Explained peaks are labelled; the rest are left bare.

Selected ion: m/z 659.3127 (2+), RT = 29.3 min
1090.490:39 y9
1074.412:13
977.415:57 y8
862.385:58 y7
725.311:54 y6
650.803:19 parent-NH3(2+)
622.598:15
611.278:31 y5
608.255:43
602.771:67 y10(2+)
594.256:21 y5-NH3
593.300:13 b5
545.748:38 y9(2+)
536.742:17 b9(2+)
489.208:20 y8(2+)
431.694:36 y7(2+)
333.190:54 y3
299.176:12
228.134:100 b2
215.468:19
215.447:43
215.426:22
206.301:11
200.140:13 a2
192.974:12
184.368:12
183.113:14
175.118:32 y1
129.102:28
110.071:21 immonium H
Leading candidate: INLDHNYDSAR (high, 99%)
PTMs: none
Chemical formula: C55H84N18O20
Monoisotopic mass: 1316.6109 Da
Precursor mass error: -0.1 ppm
Intensity explained: 74%
Backbone bonds with an ion: 9 of 10
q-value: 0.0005
Source protein: MutS protein homolog 4 (MSH4, P40965)
Species: Saccharomyces cerevisiae
Neutral mass: 1316.611 Da

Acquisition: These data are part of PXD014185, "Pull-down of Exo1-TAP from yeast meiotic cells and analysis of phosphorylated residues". Taxon: Saccharomyces cerevisiae. The sample: strain: VBD2070; material: meiotic cells; genotype: ndt80 deletion, Exo1-TAP, inducible CDC5; treatment: CDC5 induction; time: 8 h 15 min in meiosis (1 h 15 min after CDC5 induction); medium: sporulation medium; extract: Exo1-TAP pull-down, excised gel band. Enzyme used for proteolysis: trypsin. These are HCD spectra acquired on Q Exactive HF-X.